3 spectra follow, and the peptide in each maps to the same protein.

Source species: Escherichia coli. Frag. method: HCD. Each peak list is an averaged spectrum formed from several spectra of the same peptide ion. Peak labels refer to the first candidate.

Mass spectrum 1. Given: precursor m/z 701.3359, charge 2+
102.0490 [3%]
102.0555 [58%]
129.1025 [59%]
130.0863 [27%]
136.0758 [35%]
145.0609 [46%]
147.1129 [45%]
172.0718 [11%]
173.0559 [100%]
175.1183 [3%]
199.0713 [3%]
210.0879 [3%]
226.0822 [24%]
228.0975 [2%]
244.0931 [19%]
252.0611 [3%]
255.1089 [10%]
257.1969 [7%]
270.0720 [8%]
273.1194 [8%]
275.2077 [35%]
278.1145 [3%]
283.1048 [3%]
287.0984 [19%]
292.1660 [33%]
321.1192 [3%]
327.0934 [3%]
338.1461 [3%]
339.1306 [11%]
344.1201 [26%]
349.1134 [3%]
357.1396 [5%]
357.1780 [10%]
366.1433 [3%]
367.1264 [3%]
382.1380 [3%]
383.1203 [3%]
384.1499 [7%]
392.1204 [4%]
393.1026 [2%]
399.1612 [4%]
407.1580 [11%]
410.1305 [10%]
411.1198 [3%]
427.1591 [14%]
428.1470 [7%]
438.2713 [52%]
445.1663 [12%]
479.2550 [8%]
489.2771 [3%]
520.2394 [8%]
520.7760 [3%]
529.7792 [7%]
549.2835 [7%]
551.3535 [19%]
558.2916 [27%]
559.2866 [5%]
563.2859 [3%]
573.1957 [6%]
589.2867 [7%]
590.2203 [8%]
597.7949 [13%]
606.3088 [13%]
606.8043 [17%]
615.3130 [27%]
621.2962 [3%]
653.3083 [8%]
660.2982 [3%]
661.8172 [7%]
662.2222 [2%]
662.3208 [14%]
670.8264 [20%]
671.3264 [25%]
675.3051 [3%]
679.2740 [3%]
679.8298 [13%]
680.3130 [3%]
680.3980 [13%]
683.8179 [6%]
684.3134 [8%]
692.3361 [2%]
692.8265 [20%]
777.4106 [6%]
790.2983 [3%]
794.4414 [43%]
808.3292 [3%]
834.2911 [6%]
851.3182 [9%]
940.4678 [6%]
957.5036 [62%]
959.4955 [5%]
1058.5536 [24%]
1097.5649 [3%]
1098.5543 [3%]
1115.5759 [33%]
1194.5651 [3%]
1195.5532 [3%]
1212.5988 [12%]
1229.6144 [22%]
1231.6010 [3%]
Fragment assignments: 147.1129 -> y1 +K, 275.2077 -> y2 +K, 438.2713 -> y3 +Y, 551.3535 -> y4 +I, 680.3980 -> y5 +E, 794.4414 -> y6 +N, 957.5036 -> y7 +Y, 479.2550 -> y7++, 1058.5536 -> y8 +T, 529.7792 -> y8++, 1115.5759 -> y9 +G, 558.2916 -> y9++, 1229.6144 -> y10 +N, 615.3130 -> y10++, 173.0559 -> b1 +(carb)-E, 287.0984 -> b2 +N, 344.1201 -> b3 +G, 445.1663 -> b4 +T, 851.3182 -> b7 +YNE, 129.1025 -> y1-H2O, 130.0863 -> y1-NH3, 257.1969 -> y2-H2O, 777.4106 -> y6-NH3, 520.7760 -> y8-H2O++, 1097.5649 -> y9-H2O, 1098.5543 -> y9-NH3, 549.2835 -> y9-H2O++, 1212.5988 -> y10-NH3, 606.3088 -> y10-H2O++, 606.8043 -> y10-NH3++, 270.0720 -> b2-NH3, 327.0934 -> b3-NH3, 427.1591 -> b4-H2O, 590.2203 -> b5-H2O, 834.2911 -> b7-NH3, 145.0609 -> a1, 692.3361 -> parent-H2O++, 692.8265 -> parent-NH3++, 172.0718 -> NG internal, 226.0822 -> NE-H2O internal, 244.0931 -> NE internal, 255.1089 -> NGT-H2O internal, 273.1194 -> NGT internal, 278.1145 -> YN internal, 292.1660 -> YK internal, 357.1780 -> NEI internal, 407.1580 -> YNE internal, 520.2394 -> YNEI internal, 102.0555 -> Imm-E, 136.0758 -> Imm-Y
Candidates:
* (carb)-ENGTYNEIYKK | 0.99

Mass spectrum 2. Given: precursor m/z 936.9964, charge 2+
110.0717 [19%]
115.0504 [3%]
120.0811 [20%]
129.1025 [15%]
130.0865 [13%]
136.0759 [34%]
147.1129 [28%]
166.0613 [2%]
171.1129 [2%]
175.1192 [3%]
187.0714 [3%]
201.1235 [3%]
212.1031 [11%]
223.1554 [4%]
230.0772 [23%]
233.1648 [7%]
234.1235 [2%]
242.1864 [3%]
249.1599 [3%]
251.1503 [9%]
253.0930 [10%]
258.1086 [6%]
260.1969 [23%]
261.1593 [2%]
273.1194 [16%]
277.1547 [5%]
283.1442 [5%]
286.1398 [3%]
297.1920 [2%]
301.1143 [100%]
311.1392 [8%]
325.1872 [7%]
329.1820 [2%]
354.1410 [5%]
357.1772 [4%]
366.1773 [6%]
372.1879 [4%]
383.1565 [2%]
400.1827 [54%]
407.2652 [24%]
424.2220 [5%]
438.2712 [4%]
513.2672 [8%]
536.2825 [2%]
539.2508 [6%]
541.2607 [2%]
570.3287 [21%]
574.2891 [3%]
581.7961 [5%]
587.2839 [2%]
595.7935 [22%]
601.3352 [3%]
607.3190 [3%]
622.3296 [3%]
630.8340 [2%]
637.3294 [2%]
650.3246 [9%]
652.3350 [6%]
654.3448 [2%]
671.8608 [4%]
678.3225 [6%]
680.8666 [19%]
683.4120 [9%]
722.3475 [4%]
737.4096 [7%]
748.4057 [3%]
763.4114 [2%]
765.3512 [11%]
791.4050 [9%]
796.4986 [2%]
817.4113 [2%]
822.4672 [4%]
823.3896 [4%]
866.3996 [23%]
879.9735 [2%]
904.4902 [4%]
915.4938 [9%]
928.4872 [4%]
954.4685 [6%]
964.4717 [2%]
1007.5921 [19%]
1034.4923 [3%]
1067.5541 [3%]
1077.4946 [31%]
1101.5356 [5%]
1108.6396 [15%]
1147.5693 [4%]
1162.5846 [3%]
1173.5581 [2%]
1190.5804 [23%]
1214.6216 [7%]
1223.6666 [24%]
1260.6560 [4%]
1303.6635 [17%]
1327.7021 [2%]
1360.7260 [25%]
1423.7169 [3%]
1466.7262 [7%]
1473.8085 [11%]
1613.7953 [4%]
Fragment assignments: 147.1129 -> y1 +K, 260.1969 -> y2 +I, 407.2652 -> y3 +F, 570.3287 -> y4 +Y, 683.4120 -> y5 +L, 796.4986 -> y6 +I, 1007.5921 -> y8 +PN, 1108.6396 -> y9 +T, 1223.6666 -> y10 +D, 1360.7260 -> y11 +H, 680.8666 -> y11++, 1473.8085 -> y12 +L, 737.4096 -> y12++, 822.4672 -> y14++ +AV, 879.9735 -> y15++ +D, 115.0504 -> b1 +(carb)-A, 230.0772 -> b2 +D, 301.1143 -> b3 +A, 400.1827 -> b4 +V, 513.2672 -> b5 +L, 650.3246 -> b6 +H, 765.3512 -> b7 +D, 866.3996 -> b8 +T, 1077.4946 -> b10 +PN, 539.2508 -> b10++, 1190.5804 -> b11 +I, 595.7935 -> b11++, 1303.6635 -> b12 +L, 652.3350 -> b12++, 1466.7262 -> b13 +Y, 1613.7953 -> b14 +F, 129.1025 -> y1-H2O, 130.0865 -> y1-NH3, 242.1864 -> y2-H2O, 671.8608 -> y11-H2O++, 1173.5581 -> b11-NH3, 587.2839 -> b11-NH3++, 273.1194 -> a3, 372.1879 -> a4, 622.3296 -> a6, 1162.5846 -> a11, 928.4872 -> parent-NH3++, 171.1129 -> AV internal, 187.0714 -> DA internal, 212.1031 -> PN internal, 223.1554 -> LH-CO internal, 233.1648 -> FI-CO internal, 249.1599 -> LY-CO internal, 251.1503 -> LH internal, 253.0930 -> HD internal, 261.1593 -> FI internal, 277.1547 -> LY internal, 283.1442 -> YF-CO internal, 286.1398 -> DAV internal, 311.1392 -> YF internal, 325.1872 -> PNI internal, 354.1410 -> HDT internal, 366.1773 -> LHD internal, 424.2220 -> LYF internal, 438.2712 -> PNIL internal, 601.3352 -> PNILY internal, 748.4057 -> PNILYF internal, 110.0717 -> Imm-H, 120.0811 -> Imm-F, 136.0759 -> Imm-Y
Candidates:
* (carb)-ADAVLHDTPNILYFIK | 0.99

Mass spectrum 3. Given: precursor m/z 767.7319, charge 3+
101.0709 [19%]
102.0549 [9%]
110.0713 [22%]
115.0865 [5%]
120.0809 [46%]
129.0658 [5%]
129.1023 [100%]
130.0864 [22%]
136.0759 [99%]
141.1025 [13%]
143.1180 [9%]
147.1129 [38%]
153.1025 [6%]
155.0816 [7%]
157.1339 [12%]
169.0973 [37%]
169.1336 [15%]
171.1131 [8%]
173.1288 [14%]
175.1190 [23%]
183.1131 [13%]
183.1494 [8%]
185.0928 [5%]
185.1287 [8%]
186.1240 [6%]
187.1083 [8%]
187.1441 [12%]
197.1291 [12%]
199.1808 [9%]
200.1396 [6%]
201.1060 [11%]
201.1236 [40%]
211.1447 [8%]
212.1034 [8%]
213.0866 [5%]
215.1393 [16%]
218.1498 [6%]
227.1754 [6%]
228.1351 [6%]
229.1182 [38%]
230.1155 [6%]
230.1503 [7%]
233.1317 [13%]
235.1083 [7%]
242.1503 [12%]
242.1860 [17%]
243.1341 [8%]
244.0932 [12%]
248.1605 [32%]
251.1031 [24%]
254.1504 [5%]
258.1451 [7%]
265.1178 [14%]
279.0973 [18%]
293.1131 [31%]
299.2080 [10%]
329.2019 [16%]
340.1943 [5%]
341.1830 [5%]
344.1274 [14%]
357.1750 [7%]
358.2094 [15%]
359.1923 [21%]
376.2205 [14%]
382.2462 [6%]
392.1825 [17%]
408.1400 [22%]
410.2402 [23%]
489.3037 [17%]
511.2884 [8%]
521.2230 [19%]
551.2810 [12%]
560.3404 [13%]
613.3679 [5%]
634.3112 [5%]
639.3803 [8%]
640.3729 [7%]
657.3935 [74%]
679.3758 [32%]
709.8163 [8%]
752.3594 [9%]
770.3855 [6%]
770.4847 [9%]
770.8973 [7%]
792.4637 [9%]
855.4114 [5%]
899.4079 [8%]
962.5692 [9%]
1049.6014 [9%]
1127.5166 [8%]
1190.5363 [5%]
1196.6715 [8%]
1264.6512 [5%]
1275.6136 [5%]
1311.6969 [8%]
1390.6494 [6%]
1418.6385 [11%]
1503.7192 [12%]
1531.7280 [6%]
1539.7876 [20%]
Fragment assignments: 147.1129 -> y1 +K, 248.1605 -> y2 +T, 376.2205 -> y3 +Q, 489.3037 -> y4 +L, 560.3404 -> y5 +A, 657.3935 -> y6 +P, 329.2019 -> y6++, 770.4847 -> y7 +I, 1311.6969 -> y12, 1539.7876 -> y14 +PM, 229.1182 -> b2 +LD, 392.1825 -> b3 +Y, 521.2230 -> b4 +E, 634.3112 -> b5 +L, 1127.5166 -> b9, 1418.6385 -> b12 +FSG, 709.8163 -> b12++, 1531.7280 -> b13 +I, 129.1023 -> y1-H2O, 130.0864 -> y1-NH3, 230.1503 -> y2-H2O, 358.2094 -> y3-H2O, 359.1923 -> y3-NH3, 639.3803 -> y6-H2O, 640.3729 -> y6-NH3, 201.1236 -> a2, 1390.6494 -> a12, 1503.7192 -> a13, 141.1025 -> PA-CO internal, 143.1180 -> GI-CO internal, 157.1339 -> AL-CO internal, 169.0973 -> PA internal, 171.1131 -> GI internal, 183.1494 -> IP-CO internal, 185.1287 -> AL internal, 199.1808 -> II-CO internal, 211.1447 -> IP internal, 212.1034 -> QT-H2O internal, 215.1393 -> EL-CO internal, 227.1754 -> II internal, 230.1155 -> QT internal, 235.1083 -> FS internal, 242.1503 -> LQ internal, 242.1860 -> LK internal, 243.1341 -> EL internal, 251.1031 -> DY-CO internal, 258.1451 -> SGI internal, 265.1178 -> YE-CO internal, 279.0973 -> DY internal, 293.1131 -> YE internal, 408.1400 -> DYE internal, 410.2402 -> PALQ internal, 511.2884 -> PALQT internal, 101.0709 -> Imm-Q, 102.0549 -> Imm-E, 120.0809 -> Imm-F, 136.0759 -> Imm-Y
Candidates:
* LDYELKPMDFSGIIPALQTK with a sodium ion in place of a proton (+21.982 Da); the site is not settled | 0.99

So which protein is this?
Glutamine-binding periplasmic protein (glnH, P0AEQ3).

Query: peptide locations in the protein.
LDYELKPMDFSGIIPALQTK (63-82), ADAVLHDTPNILYFIK (173-188), ENGTYNEIYKK (231-241).

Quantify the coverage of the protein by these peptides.
That is 47 of 248 residues, so 19%.